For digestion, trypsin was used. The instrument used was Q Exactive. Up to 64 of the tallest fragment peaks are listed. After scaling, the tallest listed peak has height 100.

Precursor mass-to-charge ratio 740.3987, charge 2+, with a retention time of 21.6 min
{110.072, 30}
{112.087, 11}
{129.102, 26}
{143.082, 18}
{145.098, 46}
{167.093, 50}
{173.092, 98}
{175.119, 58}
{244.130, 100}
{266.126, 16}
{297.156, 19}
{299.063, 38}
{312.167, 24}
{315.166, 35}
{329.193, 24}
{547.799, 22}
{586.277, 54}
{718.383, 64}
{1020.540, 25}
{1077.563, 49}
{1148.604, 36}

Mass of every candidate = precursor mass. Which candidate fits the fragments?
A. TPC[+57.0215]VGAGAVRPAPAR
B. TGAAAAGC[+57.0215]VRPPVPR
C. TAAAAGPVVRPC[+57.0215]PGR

C.

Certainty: 0.99
Assignments: 244.130: b3; 173.092: b2; 175.119: y1; 586.277: y5; 1077.563: y10-17; 145.098: a2; 1148.604: y11-17; 315.166: b4; 1020.540: y9-17; 312.167: y3-17; 329.193: y3; 547.799: y10^2; 297.156: b4-18; 143.082: internal AA; 112.087: immonium R-17